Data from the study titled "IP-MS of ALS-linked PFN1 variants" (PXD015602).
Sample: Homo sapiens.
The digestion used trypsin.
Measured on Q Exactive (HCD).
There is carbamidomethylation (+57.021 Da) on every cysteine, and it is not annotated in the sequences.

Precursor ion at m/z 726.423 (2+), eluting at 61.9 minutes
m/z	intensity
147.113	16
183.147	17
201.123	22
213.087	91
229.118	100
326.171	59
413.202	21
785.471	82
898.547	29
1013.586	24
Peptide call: LDLPDLPLSDILK
Posterior probability: 0.90
Mods: none
Formula: C67H114N14O21
Monoisotopic mass: 1450.8283 Da
Backbone bonds with an ion: 5 of 12
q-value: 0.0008
Protein's organism: Homo sapiens
Order not shown by the fragments: L1-D2, L3-P4, P7-L12
Ions assigned: 147.113 y1; 201.123 a2; 213.087 internal PD; 229.118 b2; 326.171 internal DLP; 413.202 internal PLSD; 785.471 y7; 898.547 y8; 1013.586 y9